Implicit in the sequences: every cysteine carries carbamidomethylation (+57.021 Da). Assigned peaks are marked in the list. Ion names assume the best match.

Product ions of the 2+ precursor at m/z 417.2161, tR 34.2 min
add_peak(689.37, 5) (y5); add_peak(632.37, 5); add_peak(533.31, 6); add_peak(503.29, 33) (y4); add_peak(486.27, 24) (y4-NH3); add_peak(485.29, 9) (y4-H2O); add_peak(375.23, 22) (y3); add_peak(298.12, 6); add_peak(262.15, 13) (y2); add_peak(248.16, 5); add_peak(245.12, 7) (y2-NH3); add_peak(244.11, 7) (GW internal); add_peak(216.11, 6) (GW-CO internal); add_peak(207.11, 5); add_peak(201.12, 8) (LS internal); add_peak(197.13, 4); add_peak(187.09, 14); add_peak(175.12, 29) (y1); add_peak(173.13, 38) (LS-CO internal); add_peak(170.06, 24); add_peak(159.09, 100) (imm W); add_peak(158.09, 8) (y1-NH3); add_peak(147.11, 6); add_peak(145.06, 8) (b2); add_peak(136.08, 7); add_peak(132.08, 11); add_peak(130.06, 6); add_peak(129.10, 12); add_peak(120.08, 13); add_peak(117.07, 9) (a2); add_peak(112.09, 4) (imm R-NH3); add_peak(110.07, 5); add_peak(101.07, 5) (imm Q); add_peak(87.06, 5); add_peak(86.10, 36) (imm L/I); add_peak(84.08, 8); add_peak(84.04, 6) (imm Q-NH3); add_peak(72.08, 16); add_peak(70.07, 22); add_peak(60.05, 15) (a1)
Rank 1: SGWQLSR (prob. 0.99)
Molecular formula: C36H56N12O11 | Monoisotopic mass: 832.4192 Da | Precursor error: -1.8 ppm | Cleavages seen: 5 of 6 | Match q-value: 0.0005

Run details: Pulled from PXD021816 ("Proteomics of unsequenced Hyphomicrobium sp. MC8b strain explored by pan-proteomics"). organism=Hyphomicrobium sp. MC8b. Conditions of this sample: strain: MC8b; material: cells; medium: mineral minimal medium; time: exponential phase; genome: PRJEB40967. Digested with trypsin. Analysis was carried out on Q Exactive HF.